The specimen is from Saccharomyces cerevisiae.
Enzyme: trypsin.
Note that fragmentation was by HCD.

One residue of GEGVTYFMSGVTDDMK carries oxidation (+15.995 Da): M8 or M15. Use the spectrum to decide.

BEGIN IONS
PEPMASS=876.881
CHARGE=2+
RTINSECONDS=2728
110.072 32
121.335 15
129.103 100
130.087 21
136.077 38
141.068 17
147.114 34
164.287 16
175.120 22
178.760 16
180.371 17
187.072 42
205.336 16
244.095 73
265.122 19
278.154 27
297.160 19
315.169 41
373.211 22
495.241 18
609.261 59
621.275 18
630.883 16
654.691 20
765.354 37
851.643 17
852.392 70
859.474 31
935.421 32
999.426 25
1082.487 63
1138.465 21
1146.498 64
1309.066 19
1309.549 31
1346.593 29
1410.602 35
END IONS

Judged by y5 at 609.261, y7 at 765.354 and y8 at 852.392, the fit is to M8 and not to M15. The modified site is M8, giving GEGVTYFM[Oxidation]SGVTDDMK.

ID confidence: very strong
Peak assignments: 129.103 = y1-H2O; 244.095 = b3; 852.392 = y8; 1146.498 = y10; 1082.487 = y10-CH4SO; 609.261 = y5; 187.072 = b2; 136.077 = Y immonium; 765.354 = y7; 1410.602 = y12; 147.114 = y1; 935.421 = y9-CH4SO; 1309.549 = y11; 278.154 = y2; 999.426 = y9; 130.087 = y1-NH3; 265.122 = int(TY)